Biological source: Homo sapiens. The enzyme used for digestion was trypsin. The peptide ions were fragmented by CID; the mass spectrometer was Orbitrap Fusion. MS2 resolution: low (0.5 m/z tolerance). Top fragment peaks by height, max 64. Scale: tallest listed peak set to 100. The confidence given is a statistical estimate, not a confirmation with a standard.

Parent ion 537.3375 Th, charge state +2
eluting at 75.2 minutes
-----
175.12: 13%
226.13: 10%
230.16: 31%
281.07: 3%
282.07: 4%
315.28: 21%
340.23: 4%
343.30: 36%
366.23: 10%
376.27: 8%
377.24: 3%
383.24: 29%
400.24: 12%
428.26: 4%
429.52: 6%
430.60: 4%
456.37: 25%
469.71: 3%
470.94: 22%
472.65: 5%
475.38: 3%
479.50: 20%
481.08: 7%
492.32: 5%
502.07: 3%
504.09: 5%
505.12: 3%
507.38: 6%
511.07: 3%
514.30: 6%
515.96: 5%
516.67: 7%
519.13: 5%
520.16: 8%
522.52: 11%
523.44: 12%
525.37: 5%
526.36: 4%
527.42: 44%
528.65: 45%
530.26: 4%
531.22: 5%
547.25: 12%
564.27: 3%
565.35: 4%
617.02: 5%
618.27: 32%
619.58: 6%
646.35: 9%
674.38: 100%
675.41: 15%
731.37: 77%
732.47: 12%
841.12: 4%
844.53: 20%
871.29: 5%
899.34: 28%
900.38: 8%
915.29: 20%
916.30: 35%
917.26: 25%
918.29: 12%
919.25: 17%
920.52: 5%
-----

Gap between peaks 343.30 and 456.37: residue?
They sit 113.07 apart, and that matches leucine or isoleucine (L/I) (residue mass 113.08).

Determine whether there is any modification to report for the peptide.
Modified: yes (a TMT 6/10/11-plex tag on the N-terminus).

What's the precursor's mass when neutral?
It is 1072.660 Da, since (m/z − 1.00728) × 2 gives that value.

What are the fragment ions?
175.12,y1
315.28,a1
343.30,b1
366.23,y6^2+
383.24,y3-NH3
400.24,y3
428.26,a2
456.37,b2
527.42,b3
528.65,precursor-H2O^2+
530.26,y4-NH3
547.25,y4
618.27,y5
674.38,b4
675.41,b4 13C
731.37,y6
732.47,y6 13C

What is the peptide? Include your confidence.
1. [TMT6plex]-ILAFPQR [98%]

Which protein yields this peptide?
sn-1-specific diacylglycerol lipase ABHD11 (ABHD11, Q8NFV4), residues 237 to 243.

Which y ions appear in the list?
y1, y3, y4, y5 and y6.

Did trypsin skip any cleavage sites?
The peptide contains none.